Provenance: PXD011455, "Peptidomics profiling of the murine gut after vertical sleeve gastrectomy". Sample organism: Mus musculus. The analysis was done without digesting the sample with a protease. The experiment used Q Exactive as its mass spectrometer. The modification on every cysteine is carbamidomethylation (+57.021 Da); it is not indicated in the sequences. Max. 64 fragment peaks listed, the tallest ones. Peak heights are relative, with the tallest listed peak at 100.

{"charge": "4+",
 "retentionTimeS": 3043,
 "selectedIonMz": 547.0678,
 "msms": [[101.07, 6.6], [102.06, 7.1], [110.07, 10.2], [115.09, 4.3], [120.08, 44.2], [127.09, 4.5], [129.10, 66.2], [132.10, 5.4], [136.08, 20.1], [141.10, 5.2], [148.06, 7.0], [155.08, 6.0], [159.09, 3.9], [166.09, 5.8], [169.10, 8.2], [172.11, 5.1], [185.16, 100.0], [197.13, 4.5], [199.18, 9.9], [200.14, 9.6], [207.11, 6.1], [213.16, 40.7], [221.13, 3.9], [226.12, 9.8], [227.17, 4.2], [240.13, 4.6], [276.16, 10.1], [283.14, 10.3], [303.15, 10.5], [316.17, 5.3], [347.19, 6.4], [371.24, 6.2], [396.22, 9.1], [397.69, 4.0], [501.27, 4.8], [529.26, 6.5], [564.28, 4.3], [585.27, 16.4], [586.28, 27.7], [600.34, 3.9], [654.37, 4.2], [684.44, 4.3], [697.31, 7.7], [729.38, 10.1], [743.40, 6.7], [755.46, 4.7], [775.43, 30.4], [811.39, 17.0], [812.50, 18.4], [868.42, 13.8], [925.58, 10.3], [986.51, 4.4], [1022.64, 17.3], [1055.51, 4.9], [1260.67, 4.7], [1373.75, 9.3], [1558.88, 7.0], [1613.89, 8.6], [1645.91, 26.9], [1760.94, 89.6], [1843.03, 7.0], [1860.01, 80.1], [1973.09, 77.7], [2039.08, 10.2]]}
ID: VIIVDSGKIEVEKPFAIAKE
Probability: 99%
Lower-ranked matches: none
Modifications: none | Calculated monoisotopic mass: 2184.2406 Da | Error: +0.7 ppm | Cleavages seen: 11 of 19 | Protein's organism: Mus musculus | Order taken from the database: V1-I2, G7-K8, E10-K13, P14-I17
Fragment annotation:
- y1, 148.06
- y2, 276.16
- y3, 347.19
- y7, 775.43
- y11, 1260.67
- y12, 1373.75
- y14, 1558.88
- y15, 1645.91
- y16, 1760.94
- y17, 1860.01
- y18, 1973.09
- b2, 213.16
- a2, 185.16
- II-CO internal, 199.18
- AK internal, 200.14
- II internal, 227.17
- PFA internal, 316.17
- immonium E, 102.06
- immonium F, 120.08